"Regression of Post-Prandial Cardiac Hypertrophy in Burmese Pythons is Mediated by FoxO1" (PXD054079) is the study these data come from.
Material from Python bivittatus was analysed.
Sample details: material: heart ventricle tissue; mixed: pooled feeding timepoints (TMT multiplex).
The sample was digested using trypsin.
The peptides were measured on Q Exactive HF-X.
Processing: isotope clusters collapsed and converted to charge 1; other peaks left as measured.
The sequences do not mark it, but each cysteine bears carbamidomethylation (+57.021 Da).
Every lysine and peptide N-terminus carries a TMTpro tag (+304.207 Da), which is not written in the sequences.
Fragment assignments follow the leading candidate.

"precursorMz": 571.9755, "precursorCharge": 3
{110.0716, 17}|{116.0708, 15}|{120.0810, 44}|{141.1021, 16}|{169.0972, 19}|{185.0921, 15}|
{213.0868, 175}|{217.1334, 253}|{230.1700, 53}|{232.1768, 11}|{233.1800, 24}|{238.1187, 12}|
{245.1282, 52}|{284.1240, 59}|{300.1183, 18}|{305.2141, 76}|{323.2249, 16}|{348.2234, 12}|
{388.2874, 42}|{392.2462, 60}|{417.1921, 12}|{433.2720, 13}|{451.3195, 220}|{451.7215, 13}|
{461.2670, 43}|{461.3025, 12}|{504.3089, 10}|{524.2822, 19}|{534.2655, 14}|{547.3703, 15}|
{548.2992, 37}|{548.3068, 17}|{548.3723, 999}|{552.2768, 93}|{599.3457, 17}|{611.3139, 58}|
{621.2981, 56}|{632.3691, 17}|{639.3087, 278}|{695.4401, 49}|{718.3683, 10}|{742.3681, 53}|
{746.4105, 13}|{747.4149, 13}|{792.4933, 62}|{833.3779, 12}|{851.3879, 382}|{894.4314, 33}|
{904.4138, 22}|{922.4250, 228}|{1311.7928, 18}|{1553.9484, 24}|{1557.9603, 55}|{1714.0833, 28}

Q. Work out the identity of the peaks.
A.
- 120.0810: Imm-F
- 141.1021: internal AP-CO
- 169.0972: internal AP
- 185.0921: internal SP
- 213.0868: internal PD
- 217.1334: internal PF-CO
- 245.1282: internal PF
- 284.1240: internal PDA
- 300.1183: internal SPD
- 305.2141: tag ion
- 348.2234: y3(2+)
- 392.2462: b1
- 451.3195: y1
- 524.2822: a2
- 534.2655: b2-H2O
- 548.3723: y2
- 552.2768: b2
- 611.3139: a3
- 621.2981: b3-H2O
- 639.3087: b3
- 695.4401: y3
- 792.4933: y4
- 833.3779: b5-H2O
- 851.3879: b5
- 894.4314: a6
- 904.4138: b6-H2O
- 922.4250: b6

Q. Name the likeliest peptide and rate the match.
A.
- SCSPDAPFPK (firm)

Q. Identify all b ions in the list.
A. b1, b2, b3, b5 and b6.